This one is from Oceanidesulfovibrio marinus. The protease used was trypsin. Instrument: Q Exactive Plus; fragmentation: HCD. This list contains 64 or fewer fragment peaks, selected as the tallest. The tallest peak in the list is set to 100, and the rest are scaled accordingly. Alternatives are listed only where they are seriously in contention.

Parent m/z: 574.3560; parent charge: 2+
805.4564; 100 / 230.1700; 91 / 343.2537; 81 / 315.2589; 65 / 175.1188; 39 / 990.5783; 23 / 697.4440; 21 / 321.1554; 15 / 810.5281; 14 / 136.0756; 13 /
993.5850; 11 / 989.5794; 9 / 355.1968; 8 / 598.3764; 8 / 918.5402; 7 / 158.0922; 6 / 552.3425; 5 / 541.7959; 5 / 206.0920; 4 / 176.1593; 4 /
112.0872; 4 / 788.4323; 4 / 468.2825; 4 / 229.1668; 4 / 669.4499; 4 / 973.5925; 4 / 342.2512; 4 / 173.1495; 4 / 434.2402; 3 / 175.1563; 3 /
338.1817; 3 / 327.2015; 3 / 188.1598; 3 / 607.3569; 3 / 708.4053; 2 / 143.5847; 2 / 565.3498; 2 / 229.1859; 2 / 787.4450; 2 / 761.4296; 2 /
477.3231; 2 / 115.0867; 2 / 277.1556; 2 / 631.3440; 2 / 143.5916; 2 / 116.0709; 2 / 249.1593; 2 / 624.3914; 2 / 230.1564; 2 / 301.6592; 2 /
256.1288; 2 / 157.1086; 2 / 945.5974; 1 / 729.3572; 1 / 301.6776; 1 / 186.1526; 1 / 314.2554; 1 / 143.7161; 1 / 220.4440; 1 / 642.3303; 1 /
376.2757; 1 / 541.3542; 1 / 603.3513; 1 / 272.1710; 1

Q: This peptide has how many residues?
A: The peptide has 8 residues.

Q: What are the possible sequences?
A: [+229.1629]-IPTGVIYR (0.99)

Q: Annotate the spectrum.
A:
112.09: imm. R-NH3
136.08: imm. Y
157.11: y(1)-H2O
158.09: y(1)-NH3
175.12: y(1)
230.17: cleaved tag
249.16: int(IY-CO)
256.13: int(PTG)
277.16: int(IY)
315.26: a(1)
321.16: y(2)-NH3
338.18: y(2)
343.25: b(1)
355.20: int(PTGV)
434.24: y(3)-NH3
468.28: int(PTGVI)
541.35: b(3)
565.35: prec-H2O 2+
598.38: b(4)
607.36: y(5)
631.34: int(PTGVIY)
669.45: a(5)
697.44: b(5)
708.41: y(6)
787.45: y(7)-H2O
788.43: y(7)-NH3
805.46: y(7)
810.53: b(6)
945.60: a(7)
973.59: b(7)

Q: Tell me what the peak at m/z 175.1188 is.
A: The peak at m/z 175.1188 comes from y(1), that is, the last residue (R), charge 1+.